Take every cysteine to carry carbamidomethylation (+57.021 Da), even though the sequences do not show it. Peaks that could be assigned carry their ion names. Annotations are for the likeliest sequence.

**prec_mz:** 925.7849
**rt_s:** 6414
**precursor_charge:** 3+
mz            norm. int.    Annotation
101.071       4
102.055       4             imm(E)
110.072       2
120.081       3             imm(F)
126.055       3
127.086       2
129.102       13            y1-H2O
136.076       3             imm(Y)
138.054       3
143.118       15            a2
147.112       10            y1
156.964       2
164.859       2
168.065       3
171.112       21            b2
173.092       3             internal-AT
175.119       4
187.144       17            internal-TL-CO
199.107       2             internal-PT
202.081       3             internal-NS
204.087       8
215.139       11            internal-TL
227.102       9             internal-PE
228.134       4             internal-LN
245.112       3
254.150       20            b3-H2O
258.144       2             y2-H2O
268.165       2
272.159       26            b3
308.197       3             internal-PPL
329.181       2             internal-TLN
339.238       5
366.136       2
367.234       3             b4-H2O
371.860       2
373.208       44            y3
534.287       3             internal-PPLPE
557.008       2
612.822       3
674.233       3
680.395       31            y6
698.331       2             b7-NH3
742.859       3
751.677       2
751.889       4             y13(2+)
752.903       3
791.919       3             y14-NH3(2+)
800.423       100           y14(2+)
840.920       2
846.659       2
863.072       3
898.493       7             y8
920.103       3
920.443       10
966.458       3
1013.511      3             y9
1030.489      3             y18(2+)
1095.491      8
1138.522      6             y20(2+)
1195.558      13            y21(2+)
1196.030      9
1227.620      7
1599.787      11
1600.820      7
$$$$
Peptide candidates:
1. VATLNSEEESDPPTYKDAFPPLPEK via the M+1 peak, 80%
2. VATLN[+0.9840]SEEESDPPTYKDAFPPLPEK, 10%
Protein's organism: Homo sapiens
Neutral mass: 2774.333 Da (M+1 peak)

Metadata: The sample analysed here came from Homo sapiens. Experimental condition: strain: primary erythroid progenitor (CFU-E) cells; material: whole cell lysate; clinical group: healthy donor; treatment: unstimulated, growth factor deprived; method: label-free LC-MS/MS, Q Exactive. Proteins were digested with trypsin. For these spectra the fragmentation method was HCD.